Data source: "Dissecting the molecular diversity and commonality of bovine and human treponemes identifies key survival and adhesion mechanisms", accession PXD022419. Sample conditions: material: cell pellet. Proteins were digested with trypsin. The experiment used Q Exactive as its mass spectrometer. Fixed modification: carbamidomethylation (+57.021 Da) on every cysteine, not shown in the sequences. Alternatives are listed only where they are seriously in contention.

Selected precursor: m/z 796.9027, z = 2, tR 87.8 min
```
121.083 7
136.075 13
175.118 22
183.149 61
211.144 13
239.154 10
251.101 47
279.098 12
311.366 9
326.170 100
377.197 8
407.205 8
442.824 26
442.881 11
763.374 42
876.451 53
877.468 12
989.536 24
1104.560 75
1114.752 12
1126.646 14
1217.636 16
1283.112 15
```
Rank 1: DYPLDILNELTMR (very high)
Modifications: none; Precursor error: -0.5 ppm; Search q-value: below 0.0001; Residues the ladder does not order: D1-Y2, N8-L10, T11-M12
Peak identities: y1 = 175.118, y3 = 407.205, y6 = 763.374, y7 = 876.451, y8 = 989.536, y9 = 1104.560, y10 = 1217.636, b2 = 279.098, a2 = 251.101, int PL-CO = 183.149, int PL = 211.144, int PLD = 326.170, immonium Y = 136.075